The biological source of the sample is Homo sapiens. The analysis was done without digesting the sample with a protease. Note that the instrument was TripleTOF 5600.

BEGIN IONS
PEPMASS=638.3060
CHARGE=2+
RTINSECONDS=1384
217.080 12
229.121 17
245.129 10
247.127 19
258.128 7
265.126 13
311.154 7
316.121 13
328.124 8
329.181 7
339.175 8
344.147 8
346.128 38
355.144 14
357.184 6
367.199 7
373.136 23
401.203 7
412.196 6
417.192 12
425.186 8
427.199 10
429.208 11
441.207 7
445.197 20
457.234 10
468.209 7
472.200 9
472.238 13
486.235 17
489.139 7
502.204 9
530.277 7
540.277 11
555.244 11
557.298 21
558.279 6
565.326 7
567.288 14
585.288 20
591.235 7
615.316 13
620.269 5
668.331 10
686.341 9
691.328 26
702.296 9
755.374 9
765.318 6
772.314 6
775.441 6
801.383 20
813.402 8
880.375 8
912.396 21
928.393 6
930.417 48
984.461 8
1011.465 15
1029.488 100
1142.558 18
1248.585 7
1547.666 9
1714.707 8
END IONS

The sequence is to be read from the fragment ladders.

At charge 2+, a precursor m/z of 638.3060 gives a neutral mass of 1274.597 Da.

b ladder, starting at 1.007 for a proton, read from the N-terminus:
b2 229.121: +228.114 = maybe D + L/I, or E + V; order not shown
b4 429.208: +200.087 = maybe A + E; order not shown
b5 486.235: +57.027 = G
b6 585.288: +99.053 = V
b7 686.341: +101.053 = T
b8 801.383: +115.042 = D
b9 930.417: +129.034 = E
b10 1029.488: +99.071 = V
b11 1142.558: +113.070 = L/I
From the end of the b ladder to the whole peptide (MH+, less water): 115.04 = D

That gives <228.114><200.087>GVTDEVLD; these steps do not settle the rest. Leu and Ile weigh the same, so both are written L.

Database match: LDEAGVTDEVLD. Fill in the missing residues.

228.114: LD, 228.111 by calculation
200.087: EA, 200.080 by calculation
Calculated mass 1274.588 Da; observed 1274.597 Da.

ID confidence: confident
Ion assignments:
229.121: b2
247.127: y2
316.121: int. DEA
328.124: int. TDE-H2O
329.181: int. AGVT
344.147: int. DEV
346.128: int. TDE
357.184: int. EAGV
373.136: int. DEAG
401.203: a4
429.208: b4
445.197: int. VTDE
457.234: y4-H2O
468.209: b5-H2O
486.235: b5
557.298: a6
567.288: b6-H2O
585.288: b6
668.331: b7-H2O
686.341: b7
691.328: y6
801.383: b8
912.396: b9-H2O
930.417: b9
1011.465: b10-H2O
1029.488: b10
1142.558: b11